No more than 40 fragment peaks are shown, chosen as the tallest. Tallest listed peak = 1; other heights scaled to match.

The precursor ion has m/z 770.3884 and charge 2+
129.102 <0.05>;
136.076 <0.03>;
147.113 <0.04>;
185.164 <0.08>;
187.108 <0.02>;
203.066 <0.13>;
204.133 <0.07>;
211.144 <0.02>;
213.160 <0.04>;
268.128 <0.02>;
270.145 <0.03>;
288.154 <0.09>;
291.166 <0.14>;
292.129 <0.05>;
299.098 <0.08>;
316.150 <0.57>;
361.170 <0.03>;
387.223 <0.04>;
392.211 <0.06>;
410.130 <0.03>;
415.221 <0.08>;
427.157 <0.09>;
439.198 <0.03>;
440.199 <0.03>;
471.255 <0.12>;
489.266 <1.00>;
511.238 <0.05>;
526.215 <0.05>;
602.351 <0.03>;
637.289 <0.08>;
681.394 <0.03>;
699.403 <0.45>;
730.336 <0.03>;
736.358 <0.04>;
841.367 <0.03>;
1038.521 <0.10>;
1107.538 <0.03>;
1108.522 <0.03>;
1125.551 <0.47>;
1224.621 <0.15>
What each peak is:
- y1-H2O, 129.102
- y1, 147.113
- int IV-CO, 185.164
- y2-NH3, 187.108
- b2, 203.066
- y2, 204.133
- int PL, 211.144
- int IV, 213.160
- a3, 288.154
- y3, 291.166
- b3, 316.150
- a4, 387.223
- y4, 392.211
- b4, 415.221
- y5-H2O, 471.255
- y5, 489.266
- y6, 602.351
- y7-H2O, 681.394
- y7, 699.403
- b8, 730.336
- b9, 841.367
- y11, 1038.521
- y12-H2O, 1107.538
- y12-NH3, 1108.522
- y12, 1125.551
- y13, 1224.621
Candidate: SDIVSNGGQ[Ammonia-loss]PLPTSGK
Posterior probability: 0.85
Competing matches: SDIVSN[Ammonia-loss]GGQPLPTSGK (prob. 0.05)
The site of the modification is ambiguous.
Theoretical neutral mass: 1538.7577 Da
Observed mass: 1538.762 Da

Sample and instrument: The digesting enzyme was trypsin. Fragment spectra were generated by HCD and measured on Q Exactive.